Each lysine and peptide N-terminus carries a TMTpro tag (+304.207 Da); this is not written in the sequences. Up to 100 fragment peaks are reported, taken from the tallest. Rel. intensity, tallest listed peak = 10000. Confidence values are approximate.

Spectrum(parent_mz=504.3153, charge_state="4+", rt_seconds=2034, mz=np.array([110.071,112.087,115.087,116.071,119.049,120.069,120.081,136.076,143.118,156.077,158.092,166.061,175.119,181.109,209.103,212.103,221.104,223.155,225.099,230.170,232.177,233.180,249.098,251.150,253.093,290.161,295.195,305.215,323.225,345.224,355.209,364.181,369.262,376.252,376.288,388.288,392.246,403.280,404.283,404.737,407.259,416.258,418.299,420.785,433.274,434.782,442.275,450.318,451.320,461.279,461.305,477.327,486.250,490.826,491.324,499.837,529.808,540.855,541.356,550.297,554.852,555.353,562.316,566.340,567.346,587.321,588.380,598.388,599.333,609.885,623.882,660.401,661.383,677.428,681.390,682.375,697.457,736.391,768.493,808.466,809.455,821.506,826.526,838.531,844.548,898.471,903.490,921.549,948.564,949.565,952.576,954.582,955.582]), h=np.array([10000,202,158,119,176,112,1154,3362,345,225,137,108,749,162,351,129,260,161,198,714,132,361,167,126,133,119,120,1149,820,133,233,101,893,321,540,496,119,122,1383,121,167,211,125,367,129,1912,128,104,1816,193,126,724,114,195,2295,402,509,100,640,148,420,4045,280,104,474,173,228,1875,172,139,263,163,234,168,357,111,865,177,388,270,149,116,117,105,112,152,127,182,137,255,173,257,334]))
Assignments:
ion	m/z
y1+ +K	451.32
y2+ +F	598.39
y3+ +V	697.46
y4+ +A	768.49
b1++ +K	369.26
b2++ +M	434.78
b3++ +I	491.32
b4++ +Q	555.35
b5++ +H	623.88
b5+++	416.26
internal HA-CO	181.11
internal HA	209.10
immonium H	110.07
immonium F	120.08
tag ion	305.22
Best hit: KMIQHAVFK
Certainty: 99%
Formula: C75[13C]21H159N17[15N]6O20S
Explained intensity: 55%
Bonds covered: 8 of 8
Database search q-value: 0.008
Source protein: Signal recognition particle subunit SRP54 (SRP54, P61011)
Observed mass: 2013.232 Da

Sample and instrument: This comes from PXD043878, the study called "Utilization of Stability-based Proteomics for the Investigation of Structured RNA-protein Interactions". The sample material stems from Homo sapiens. The proteins were cleaved with trypsin. Setup: Orbitrap Exploris 480, HCD.